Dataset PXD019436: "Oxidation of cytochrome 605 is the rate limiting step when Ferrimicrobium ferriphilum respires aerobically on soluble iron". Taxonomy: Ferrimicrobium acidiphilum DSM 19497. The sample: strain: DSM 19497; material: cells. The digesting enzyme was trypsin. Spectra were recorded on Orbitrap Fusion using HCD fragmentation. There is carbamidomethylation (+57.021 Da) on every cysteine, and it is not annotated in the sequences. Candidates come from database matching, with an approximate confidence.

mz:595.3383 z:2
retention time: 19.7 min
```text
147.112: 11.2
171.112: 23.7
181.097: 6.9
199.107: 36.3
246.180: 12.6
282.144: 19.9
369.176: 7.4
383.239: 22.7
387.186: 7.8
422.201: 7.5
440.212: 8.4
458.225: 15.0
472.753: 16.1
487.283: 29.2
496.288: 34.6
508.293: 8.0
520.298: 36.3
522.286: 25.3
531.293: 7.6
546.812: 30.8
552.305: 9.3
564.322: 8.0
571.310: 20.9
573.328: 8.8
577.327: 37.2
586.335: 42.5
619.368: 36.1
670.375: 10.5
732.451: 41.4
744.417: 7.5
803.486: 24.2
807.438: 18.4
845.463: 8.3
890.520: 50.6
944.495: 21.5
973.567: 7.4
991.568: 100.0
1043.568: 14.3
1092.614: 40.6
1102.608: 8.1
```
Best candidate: PTTSAIVHHVK
ID confidence: almost certain, 99%
Alternative assignments: none close
Molecular formula: C53H88N16O15; Monoisotopic mass: 1188.6615 Da; Matched intensity: 87%; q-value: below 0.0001; Protein match: NADH-quinone oxidoreductase subunit M (nuoM, A0A0D8FWL1); Position in protein: 478-488; Taxon: Ferrimicrobium acidiphilum; Precursor neutral mass: 1188.662 Da; Termini: one end was not made by the enzyme
Peak identities: {"147.112": "y1", "171.112": "a2", "181.097": "b2-H2O", "199.107": "b2", "246.180": "y2", "282.144": "b3-H2O", "369.176": "b4-H2O", "383.239": "y3", "387.186": "b4", "440.212": "b5-H2O", "458.225": "b5", "472.753": "b9^2+", "487.283": "y9-H2O^2+", "496.288": "y9^2+", "520.298": "y4", "522.286": "b10^2+", "546.812": "y10^2+", "571.310": "b6", "586.335": "precursor-H2O^2+", "619.368": "y5", "670.375": "b7", "732.451": "y6", "803.486": "y7", "807.438": "b8", "890.520": "y8", "944.495": "b9", "973.567": "y9-H2O", "991.568": "y9", "1043.568": "b10", "1092.614": "y10"}